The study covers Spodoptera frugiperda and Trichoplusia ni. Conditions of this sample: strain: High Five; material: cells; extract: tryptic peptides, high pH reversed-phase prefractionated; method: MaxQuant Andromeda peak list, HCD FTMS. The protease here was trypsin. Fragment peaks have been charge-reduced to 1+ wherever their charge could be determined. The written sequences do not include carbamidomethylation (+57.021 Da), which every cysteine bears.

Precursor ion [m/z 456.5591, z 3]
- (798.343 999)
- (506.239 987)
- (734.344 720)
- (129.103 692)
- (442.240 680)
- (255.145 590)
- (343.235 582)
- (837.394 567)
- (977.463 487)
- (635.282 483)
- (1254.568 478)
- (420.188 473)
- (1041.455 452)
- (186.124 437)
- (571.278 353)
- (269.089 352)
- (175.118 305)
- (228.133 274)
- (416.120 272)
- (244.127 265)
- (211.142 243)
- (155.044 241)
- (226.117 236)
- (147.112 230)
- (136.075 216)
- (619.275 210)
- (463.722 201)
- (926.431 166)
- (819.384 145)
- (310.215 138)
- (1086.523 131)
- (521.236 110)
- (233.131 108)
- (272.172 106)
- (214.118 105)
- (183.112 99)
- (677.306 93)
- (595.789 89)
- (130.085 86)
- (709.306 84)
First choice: INVDKYEPM[Oxidation]SR, confident
Mods: oxidation on M9; Error: +0.3 ppm; From protein: Serine/threonine-protein kinase RIO1 (LOC113497136, A0A7E5VVH7); Organism: Trichoplusia ni
Marked peaks: 136.075 = Imm-Y; 175.118 = y1; 228.133 = b2; 442.240 = y4-CH4SO; 463.722 = y7^2+; 506.239 = y4; 521.236 = y8^2+; 571.278 = y5-CH4SO; 619.275 = y10-NH3^2+; 635.282 = y5; 734.344 = y6-CH4SO; 798.343 = y6; 926.431 = y7; 977.463 = y8-CH4SO; 1041.455 = y8; 1254.568 = y10